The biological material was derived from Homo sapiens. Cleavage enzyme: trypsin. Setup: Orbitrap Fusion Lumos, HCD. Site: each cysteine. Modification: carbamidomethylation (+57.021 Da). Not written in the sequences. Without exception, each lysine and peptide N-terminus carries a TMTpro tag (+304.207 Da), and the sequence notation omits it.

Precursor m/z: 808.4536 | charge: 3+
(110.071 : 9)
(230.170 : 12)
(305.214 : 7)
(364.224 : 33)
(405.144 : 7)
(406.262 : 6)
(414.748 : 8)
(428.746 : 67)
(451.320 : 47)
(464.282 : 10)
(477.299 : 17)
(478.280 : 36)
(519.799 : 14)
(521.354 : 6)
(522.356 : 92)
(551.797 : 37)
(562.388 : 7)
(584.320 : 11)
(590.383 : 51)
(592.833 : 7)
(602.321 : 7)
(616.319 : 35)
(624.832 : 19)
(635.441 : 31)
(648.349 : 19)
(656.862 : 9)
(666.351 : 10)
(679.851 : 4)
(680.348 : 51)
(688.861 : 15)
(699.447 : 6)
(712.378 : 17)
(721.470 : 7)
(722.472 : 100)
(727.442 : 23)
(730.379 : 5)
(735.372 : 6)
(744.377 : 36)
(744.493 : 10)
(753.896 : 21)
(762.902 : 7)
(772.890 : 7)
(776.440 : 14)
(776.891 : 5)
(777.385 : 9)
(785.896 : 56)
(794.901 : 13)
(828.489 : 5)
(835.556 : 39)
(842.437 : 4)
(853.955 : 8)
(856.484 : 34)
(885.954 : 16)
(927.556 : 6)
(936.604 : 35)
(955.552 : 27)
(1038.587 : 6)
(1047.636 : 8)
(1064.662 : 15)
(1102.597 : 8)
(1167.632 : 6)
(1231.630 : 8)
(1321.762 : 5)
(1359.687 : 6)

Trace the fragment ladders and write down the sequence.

A precursor at m/z 808.4536 with charge 3+ means a neutral mass of 2422.339 Da.

y ions: C-terminus first, starting mass water plus a proton (19.018):
y1 451.320: +432.302 = K(+304.21)
y2 522.356: +71.036 = A
y3 635.441: +113.085 = L/I
y4 722.472: +87.031 = S
y5 835.556: +113.084 = L/I
y6 936.604: +101.048 = T
y7 1064.662: +128.058 = Q
y9 1321.762: +257.100 = a gap that fits A + W, or C(+57.02) + P, or E + Q (order open)
Subtracting the last y ion from MH+: 1101.58 = a gap of unknown composition

The b-ion series, read from the N-terminus, with a start of 1.007 (one proton):
b1 406.262: +405.255 = T with the terminal +304.21
b2 477.299: +71.037 = A
b3 590.383: +113.084 = L/I
b4 727.442: +137.059 = H
b5 856.484: +129.042 = E
b6 955.552: +99.068 = V
b7 1102.597: +147.045 = M(+15.99)
b8 1231.630: +129.033 = E
b9 1359.687: +128.057 = Q

TAIHEVM[+15.9949]EQQTISIAK, calculated mass 2422.339 Da, is the peptide that was matched. The steps do not tell L from I, so the letters chosen there are not shown by the ladders.

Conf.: 99%
Interpreted peaks:
110.071	H immonium
305.214	whole tag
364.224	b4^2
405.144	int. M[+15.9949]EQ
406.262	b1
428.746	b5^2
451.320	y1
477.299	b2
478.280	b6^2
522.356	y2
551.797	b7^2
562.388	a3
590.383	b3
616.319	b8^2
635.441	y3
680.348	b9^2
699.447	a4
722.472	y4
727.442	b4
735.372	b10-H2O^2
744.377	b10^2
785.896	b11-H2O^2
794.901	b11^2
828.489	a5
835.556	y5
842.437	b12-H2O^2
856.484	b5
885.954	b13-H2O^2
927.556	a6
936.604	y6
955.552	b6
1038.587	b7-CH4SO
1047.636	y7-NH3
1064.662	y7
1102.597	b7
1167.632	b8-CH4SO
1231.630	b8
1321.762	y9
1359.687	b9